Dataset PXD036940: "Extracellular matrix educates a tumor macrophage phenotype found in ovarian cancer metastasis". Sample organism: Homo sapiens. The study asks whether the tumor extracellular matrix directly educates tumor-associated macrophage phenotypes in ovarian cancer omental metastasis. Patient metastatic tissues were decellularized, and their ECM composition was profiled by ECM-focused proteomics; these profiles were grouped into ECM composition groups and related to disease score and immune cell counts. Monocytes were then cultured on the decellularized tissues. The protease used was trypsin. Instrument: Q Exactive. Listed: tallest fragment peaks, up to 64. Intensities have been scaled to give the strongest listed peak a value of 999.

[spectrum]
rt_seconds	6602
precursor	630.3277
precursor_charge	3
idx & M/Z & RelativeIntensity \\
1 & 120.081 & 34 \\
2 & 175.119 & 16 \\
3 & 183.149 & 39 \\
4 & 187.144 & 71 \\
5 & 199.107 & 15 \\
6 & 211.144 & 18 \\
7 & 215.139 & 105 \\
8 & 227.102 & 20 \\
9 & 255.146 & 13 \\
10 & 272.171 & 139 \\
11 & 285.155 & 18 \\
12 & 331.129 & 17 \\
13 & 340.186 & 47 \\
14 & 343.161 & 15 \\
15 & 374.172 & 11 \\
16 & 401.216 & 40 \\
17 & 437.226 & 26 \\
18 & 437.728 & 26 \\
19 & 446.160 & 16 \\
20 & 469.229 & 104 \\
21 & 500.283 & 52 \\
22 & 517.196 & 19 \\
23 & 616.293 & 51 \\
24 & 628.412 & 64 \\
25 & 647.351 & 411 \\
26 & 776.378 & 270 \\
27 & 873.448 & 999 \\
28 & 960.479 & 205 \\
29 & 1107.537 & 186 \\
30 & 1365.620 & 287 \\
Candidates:
1. TLVPIEEFSPEFVEPR: very high, 99%
Mods: none | Theoretical neutral mass: 1887.9618 Da | Mass error: -0.3 ppm | Explained intensity: 87% | Bonds covered: 10 of 15 | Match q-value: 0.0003 | Taxon: Homo sapiens | Observed mass: 1887.961 Da
Fragment matches:
mz,ion
175.12,y1
272.17,y2
401.22,y3
500.28,y4
647.35,y5
873.45,y7
437.23,y7 2+
960.48,y8
1107.54,y9
1365.62,y11
215.14,b2
255.15,y2-NH3
187.14,a2
183.15,internal PI-CO
199.11,internal PE-CO
211.14,internal PI
227.10,internal PE
340.19,internal PIE
374.17,internal PEF
469.23,internal PIEE
616.29,internal PIEEF
120.08,immonium F
437.73,y7 2+ iso1